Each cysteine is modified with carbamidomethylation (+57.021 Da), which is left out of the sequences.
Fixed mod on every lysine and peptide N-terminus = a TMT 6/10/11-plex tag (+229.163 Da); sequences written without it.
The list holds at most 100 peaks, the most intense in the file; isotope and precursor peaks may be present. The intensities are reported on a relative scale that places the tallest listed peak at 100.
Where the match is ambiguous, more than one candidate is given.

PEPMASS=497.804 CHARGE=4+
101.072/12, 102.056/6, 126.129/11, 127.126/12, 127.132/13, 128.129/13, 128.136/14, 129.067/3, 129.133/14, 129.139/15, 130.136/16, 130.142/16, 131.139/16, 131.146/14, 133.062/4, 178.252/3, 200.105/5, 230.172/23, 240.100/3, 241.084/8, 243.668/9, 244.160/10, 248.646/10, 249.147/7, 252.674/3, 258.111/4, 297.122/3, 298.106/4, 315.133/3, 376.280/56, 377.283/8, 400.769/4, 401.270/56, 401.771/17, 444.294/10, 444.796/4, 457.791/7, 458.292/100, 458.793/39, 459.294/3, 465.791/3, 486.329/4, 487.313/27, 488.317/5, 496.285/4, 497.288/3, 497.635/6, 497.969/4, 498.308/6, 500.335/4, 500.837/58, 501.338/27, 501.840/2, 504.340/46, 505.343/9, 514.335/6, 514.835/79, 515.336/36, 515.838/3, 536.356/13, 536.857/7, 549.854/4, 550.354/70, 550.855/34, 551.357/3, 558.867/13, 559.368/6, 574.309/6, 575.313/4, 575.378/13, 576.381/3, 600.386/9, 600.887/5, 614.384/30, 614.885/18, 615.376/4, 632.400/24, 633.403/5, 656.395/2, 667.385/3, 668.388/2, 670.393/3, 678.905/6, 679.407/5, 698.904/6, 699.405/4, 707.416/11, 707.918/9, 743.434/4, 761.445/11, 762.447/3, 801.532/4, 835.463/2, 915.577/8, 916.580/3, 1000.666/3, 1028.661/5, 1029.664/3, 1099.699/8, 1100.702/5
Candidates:
* KVDNLAQEGAQK, 0.99
Backbone bonds with an ion: 9 of 11
Source protein: Methyl-accepting chemotaxis sensory transducer (Dhaf_4393, B8FVJ6)
Protein positions: 225-236
Neutral mass: 1987.187 Da
Residues the ladder does not order: K1-D3
Peak annotations:
  101.07 immonium Q
  102.06 immonium E
  126.13 reporter
  127.13 reporter
  127.13 reporter
  128.13 reporter
  128.14 reporter
  129.07 int(GA)
  129.13 reporter
  129.14 reporter
  130.14 reporter
  130.14 reporter
  131.14 reporter
  131.15 reporter
  200.11 int(AQ)
  230.17 tag ion
  240.10 int(QE-H2O)
  244.16 y2-NH3++
  252.67 y2++
  258.11 int(QE)
  297.12 int(QEG-H2O)
  315.13 int(QEG)
  376.28 y1
  377.28 y1 13C
  401.27 b3++
  401.77 b3++ 13C
  458.29 b4++
  458.79 b4++ 13C
  459.29 b4++ 13C2
  486.33 y2-H2O
  487.31 y2-NH3
  488.32 y2-NH3 13C
  504.34 y2
  505.34 y2 13C
  514.84 b5++
  515.34 b5++ 13C
  515.84 b5++ 13C2
  550.35 b6++
  550.86 b6++ 13C
  551.36 b6++ 13C2
  575.38 y3
  576.38 y3 13C
  614.38 b7++
  614.89 b7++ 13C
  615.38 y4-NH3
  632.40 y4
  633.40 y4 13C
  670.39 b8-NH3++
  678.91 b8++
  679.41 b8++ 13C
  698.90 b9-NH3++
  699.41 b9-NH3++ 13C
  707.42 b9++
  707.92 b9++ 13C
  743.43 y5-H2O
  761.45 y5
  762.45 y5 13C
  801.53 b3
  915.58 b4
  916.58 b4 13C
  1000.67 a5
  1028.66 b5
  1029.66 b5 13C
  1099.70 b6
  1100.70 b6 13C

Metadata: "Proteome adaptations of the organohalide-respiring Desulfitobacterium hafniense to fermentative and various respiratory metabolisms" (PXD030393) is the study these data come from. The sample material stems from Desulfitobacterium hafniense DCB-2. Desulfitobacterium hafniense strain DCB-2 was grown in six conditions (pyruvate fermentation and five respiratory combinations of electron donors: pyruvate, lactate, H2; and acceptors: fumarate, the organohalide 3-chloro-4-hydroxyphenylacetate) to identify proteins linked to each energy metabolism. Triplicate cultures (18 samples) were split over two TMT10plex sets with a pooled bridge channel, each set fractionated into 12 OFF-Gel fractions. Sample conditions: strain: DCB-2; material: cells; extract: OFF-Gel peptide fraction; fraction: 07. Digestion: trypsin. The mass spectrometer used was Orbitrap Fusion Lumos, with HCD as the fragmentation method.